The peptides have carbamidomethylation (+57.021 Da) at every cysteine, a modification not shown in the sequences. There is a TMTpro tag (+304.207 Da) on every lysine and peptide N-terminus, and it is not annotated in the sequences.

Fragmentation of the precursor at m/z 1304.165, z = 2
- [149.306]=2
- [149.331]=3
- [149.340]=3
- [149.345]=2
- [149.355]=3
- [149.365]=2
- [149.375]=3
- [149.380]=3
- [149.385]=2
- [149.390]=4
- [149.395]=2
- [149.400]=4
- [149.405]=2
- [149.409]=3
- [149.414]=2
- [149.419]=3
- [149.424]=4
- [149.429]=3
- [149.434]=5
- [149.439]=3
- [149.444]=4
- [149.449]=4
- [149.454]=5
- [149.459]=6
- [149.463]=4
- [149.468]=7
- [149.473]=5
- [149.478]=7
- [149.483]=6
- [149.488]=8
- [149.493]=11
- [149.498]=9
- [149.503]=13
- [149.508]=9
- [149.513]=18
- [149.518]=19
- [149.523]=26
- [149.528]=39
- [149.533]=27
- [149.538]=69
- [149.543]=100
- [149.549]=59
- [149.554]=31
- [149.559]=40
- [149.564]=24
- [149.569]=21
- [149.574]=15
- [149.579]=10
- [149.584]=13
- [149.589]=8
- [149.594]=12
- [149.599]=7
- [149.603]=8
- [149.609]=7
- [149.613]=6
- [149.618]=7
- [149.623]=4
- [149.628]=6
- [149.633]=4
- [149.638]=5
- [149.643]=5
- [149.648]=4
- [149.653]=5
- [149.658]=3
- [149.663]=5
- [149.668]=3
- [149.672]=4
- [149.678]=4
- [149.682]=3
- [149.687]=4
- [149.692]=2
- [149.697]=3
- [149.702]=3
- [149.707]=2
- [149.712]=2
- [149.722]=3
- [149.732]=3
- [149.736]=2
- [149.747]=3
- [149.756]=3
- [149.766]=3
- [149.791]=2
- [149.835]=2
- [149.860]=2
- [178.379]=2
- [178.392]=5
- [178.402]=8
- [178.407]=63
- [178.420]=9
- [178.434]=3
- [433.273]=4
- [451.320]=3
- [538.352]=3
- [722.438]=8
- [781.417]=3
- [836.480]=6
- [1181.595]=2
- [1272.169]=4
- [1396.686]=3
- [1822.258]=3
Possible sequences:
1. QFSNM[Oxidation]GLLSQTEDNPSSK (90%)
Modified residues: oxidation on M5
Calculated mass: 2606.3143 Da
Bonds covered: 8 of 17
Protein match: Trinucleotide repeat-containing gene 6B protein (TNRC6B, Q9UPQ9)
Position in protein: 1065-1082
Protein's organism: Homo sapiens
Residues the ladder does not order: F2-N4, M5-L8, S9-Q10, T11-D13, P15-S16
Fragment matches: 451.32: y1 +K, 538.35: y2 +S, 722.44: y4 +PS, 836.48: y5 +N, 1181.60: y8 +TED, 1396.69: y10 +SQ, 433.27: b1 +Q, 781.42: b4 +FSN, 1272.17: precursor-CH4SO²⁺

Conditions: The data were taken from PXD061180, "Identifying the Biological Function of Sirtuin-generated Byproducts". Organism: Homo sapiens. Sample conditions: strain: HCT116; material: cell lysate; extract: soluble fraction after 48-58 °C heat gradient; multiplexed treatments: water control, O-acetyl-ADP-ribose, ADP-ribose, nicotinamide, NAD, AMP (1 mM each). The digestion used trypsin. Acquisition: HCD on Orbitrap Fusion Lumos.